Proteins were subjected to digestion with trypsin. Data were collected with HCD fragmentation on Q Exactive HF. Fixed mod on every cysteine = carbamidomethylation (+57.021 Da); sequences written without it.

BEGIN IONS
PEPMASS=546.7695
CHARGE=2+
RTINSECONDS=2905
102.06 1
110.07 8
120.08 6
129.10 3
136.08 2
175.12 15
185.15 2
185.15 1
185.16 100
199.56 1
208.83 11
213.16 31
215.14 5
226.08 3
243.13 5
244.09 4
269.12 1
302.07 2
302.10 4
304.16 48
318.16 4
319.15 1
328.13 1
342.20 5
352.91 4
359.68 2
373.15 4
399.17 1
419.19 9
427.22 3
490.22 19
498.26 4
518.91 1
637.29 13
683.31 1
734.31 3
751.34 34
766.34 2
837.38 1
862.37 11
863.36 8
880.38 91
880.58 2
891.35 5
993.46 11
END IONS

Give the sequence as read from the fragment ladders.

Given a precursor m/z of 546.7695 and a charge of 2+, the neutral mass equals 1091.524 Da.

Reading the y ions from the C-terminus, with water plus a proton (19.018) as the start:
y1 175.12: +156.10 = R
y2 304.16: +129.04 = E
y3 419.19: +115.03 = D
y4 490.22: +71.03 = A
y5 637.29: +147.07 = F
y6 751.34: +114.05 = N
y7 880.38: +129.04 = E
y8 993.46: +113.08 = L/I
Whole peptide (MH+) minus the last y ion: 99.07 = V

Stepping through the b ions from the N-terminus, beginning from a proton (1.007):
b2 213.16: +212.15 = tentatively L/I + V, order unknown
b3 342.20: +129.04 = E

VIENFADER, calculated mass 1091.525 Da, is the peptide that was matched. These steps cannot tell L from I.

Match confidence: high, 99%
Fragment matches: y_1 175.12; y_2 304.16; y_3 419.19; y_4 490.22; y_5 637.29; y_5^2 319.15; y_6 751.34; y_7 880.38; y_8 993.46; b_2 213.16; b_3 342.20; y_6-NH3 734.31; y_7-H2O 862.37; y_7-NH3 863.36; a_2 185.16; int. IE-CO 215.14; int. EN-H2O 226.08; int. IE 243.13; int. EN 244.09; imm. E 102.06; imm. F 120.08